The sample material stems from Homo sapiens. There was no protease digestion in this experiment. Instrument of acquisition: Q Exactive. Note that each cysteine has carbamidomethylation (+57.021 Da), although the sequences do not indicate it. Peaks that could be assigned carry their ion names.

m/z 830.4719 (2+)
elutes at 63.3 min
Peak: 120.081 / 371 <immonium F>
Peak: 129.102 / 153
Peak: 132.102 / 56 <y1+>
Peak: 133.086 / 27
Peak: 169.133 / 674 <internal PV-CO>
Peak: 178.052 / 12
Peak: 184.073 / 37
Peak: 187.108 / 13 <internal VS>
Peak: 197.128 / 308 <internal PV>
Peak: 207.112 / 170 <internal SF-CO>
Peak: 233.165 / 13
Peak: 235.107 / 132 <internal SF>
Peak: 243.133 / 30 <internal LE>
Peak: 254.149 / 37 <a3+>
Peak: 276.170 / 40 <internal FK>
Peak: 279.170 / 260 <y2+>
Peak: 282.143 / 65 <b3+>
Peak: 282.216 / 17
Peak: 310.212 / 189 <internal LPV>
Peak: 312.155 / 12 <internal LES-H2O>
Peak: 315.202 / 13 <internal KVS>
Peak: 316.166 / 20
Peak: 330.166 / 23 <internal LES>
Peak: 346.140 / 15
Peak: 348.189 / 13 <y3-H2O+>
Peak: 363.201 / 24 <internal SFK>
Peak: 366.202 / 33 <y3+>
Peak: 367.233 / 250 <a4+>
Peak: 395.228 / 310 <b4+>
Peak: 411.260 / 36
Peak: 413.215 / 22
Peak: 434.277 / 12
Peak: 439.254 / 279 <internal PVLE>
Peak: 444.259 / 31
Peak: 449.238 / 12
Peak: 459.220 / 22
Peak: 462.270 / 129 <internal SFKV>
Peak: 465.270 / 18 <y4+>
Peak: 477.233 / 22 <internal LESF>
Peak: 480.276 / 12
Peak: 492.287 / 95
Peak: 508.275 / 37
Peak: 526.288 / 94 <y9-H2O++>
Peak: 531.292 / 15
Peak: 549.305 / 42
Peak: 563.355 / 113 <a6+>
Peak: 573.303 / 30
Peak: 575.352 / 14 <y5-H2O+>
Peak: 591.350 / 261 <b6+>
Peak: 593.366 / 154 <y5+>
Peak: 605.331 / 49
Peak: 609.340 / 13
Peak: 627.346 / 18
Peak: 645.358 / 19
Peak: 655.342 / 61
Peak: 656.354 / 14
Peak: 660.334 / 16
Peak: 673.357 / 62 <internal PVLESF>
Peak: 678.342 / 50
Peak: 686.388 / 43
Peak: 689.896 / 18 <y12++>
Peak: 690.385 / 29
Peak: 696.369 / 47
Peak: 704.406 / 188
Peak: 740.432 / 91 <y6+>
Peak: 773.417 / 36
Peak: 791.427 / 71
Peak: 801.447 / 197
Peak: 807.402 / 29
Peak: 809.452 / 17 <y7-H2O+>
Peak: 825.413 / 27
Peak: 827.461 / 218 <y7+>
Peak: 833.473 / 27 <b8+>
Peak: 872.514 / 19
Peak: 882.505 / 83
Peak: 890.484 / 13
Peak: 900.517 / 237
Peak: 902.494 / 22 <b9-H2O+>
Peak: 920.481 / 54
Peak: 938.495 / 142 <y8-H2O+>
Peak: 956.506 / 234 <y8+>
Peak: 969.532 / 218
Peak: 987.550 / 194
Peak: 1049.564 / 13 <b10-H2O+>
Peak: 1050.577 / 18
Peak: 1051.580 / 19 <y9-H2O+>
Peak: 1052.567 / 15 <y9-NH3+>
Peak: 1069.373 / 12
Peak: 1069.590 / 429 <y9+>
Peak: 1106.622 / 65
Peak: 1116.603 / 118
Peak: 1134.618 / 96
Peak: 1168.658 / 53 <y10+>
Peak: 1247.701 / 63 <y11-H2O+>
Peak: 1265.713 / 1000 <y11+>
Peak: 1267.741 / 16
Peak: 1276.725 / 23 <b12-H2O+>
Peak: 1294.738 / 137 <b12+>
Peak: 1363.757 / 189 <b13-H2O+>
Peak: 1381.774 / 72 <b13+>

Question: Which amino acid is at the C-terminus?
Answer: It is leucine or isoleucine (L/I).

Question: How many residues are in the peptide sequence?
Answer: The peptide has 15 residues.

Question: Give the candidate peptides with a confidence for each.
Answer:
1. (-17.03)-QGLLPVLESFKVSFL (prob. 99%)

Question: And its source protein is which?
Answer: Apolipoprotein A-I (APOA1, P02647), residues 240 to 254.

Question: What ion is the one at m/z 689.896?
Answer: Ion y12++ is the peak at m/z 689.896: the last 12 residues (LPVLESFKVSFL), charge 2+.

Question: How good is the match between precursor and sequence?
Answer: Taking 830.4714 as the calculated m/z, the error equals +0.5 ppm.